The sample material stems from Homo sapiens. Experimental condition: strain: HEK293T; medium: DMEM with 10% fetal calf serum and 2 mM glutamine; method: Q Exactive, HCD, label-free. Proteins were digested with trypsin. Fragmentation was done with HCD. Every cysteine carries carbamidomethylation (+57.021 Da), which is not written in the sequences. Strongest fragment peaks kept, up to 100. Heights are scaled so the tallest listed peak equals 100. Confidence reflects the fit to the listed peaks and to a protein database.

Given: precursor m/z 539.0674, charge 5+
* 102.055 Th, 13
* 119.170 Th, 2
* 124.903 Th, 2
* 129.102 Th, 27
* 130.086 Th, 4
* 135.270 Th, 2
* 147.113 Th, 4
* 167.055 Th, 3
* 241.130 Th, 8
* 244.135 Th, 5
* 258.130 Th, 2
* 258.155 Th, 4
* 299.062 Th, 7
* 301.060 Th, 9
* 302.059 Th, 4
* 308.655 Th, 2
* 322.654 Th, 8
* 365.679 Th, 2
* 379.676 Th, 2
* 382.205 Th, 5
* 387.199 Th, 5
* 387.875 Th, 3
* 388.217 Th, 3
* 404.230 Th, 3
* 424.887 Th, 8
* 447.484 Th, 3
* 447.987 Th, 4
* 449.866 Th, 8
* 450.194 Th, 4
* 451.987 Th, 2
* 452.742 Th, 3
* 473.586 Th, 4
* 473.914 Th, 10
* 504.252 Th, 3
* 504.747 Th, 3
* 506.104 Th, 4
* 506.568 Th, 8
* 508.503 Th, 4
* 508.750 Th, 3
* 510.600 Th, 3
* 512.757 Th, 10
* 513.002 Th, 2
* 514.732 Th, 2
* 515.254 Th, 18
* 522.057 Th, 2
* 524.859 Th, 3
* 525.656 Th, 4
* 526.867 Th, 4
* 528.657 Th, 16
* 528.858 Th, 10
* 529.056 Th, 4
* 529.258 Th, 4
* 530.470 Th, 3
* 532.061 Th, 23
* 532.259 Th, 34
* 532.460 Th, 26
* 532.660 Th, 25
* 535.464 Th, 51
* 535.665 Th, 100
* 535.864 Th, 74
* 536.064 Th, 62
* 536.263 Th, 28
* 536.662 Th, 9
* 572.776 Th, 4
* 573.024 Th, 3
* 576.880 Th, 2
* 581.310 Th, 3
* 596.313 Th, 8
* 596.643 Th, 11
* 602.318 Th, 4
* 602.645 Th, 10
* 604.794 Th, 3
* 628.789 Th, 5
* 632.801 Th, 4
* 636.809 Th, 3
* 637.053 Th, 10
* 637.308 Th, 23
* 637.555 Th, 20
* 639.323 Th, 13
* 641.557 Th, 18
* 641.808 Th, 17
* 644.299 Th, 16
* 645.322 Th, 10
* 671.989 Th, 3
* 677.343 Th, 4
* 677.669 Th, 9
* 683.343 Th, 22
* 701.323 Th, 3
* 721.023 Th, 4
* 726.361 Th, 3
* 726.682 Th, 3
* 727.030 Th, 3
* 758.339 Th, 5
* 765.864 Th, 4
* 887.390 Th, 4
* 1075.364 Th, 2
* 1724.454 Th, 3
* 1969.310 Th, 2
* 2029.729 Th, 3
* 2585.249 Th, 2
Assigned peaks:
| m/z | ion |
|---|---|
| 535.665 | parent-17^5 |
| 535.864 | parent-17^5 iso1 |
| 536.064 | parent-17^5 iso2 |
| 535.464 | parent-18^5 |
| 536.263 | parent-17^5 iso3 |
| 129.102 | y1-18 |
| 637.308 | y10-17^2 |
| 683.343 | y16^3 |
| 515.254 | b4 |
| 644.299 | b5 |
| 102.055 | immonium E |
| 645.322 | y15^3 |
| 322.654 | b5^2 |
| 241.130 | b2-17 |
| 758.339 | b6 |
| 387.199 | b3 |
| 130.086 | y1-17 |
| 147.113 | y1 |
| 765.864 | b12^2 |
| 258.155 | b2 |
| 572.776 | b9^2 |
| 473.586 | y11^3 |
| 602.318 | y14^3 |
| 887.390 | b7 |
| 387.875 | y9^3 |
| 726.361 | y17^3 |
| 581.310 | y9^2 |
| 701.323 | b11^2 |
| 452.742 | y7^2 |
| 388.217 | y6^2 |
| 258.130 | b4^2 |
| 379.676 | b6^2 |
First choice: TREQENEEKEKEEKEKQDKEK (high)
Formula: C109H183N33O46
Monoisotopic mass: 2690.2995 Da
Precursor error: +0.4 ppm
Protein match: Protein phosphatase 1 regulatory subunit 12A (PPP1R12A, O14974)
Organism: Homo sapiens
Stretches of unproven order: T1-R2, E8-K9, E13-K14, K16-E20